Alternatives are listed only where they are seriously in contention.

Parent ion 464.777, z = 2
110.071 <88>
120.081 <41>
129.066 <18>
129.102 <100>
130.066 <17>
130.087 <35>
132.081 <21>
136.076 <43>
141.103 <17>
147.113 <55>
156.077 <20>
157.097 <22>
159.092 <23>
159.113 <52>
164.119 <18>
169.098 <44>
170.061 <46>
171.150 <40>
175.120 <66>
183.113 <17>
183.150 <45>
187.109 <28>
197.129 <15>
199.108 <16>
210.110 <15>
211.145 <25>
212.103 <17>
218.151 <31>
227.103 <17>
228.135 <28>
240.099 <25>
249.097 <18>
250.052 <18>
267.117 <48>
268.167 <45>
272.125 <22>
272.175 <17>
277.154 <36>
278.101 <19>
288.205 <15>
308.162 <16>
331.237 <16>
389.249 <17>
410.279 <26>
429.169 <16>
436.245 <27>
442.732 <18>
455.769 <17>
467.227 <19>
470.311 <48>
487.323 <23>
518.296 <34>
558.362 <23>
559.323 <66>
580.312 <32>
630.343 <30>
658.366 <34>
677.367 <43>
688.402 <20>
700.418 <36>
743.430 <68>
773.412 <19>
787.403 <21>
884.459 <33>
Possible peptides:
#1 QELAGVLAK: probable
PTMs: none | Theoretical neutral mass: 927.5389 Da | Backbone bonds with an ion: 5 of 8 | Protein: Glycine--tRNA ligase (GlyRS, Q9VUK8) | Neutral mass: 927.539 Da | Residues whose order the peaks leave open: Q1-L3, G5-V6
Identified fragments: 129.102 [y1-H2O], 130.087 [y1-NH3], 147.113 [y1], 218.151 [y2], 240.099 [b2-H2O], 331.237 [y3], 455.769 [prec-H2O²⁺], 487.323 [y5], 558.362 [y6], 580.312 [b6-H2O]

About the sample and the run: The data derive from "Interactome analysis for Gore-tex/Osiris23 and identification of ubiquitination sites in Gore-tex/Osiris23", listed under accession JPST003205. The sample was sourced from Drosophila melanogaster. Recorded for this sample: strain: Schneider 2 (S2) cells; material: cultured cells; medium: Sf-900II serum-free medium. The enzyme used for digestion was trypsin.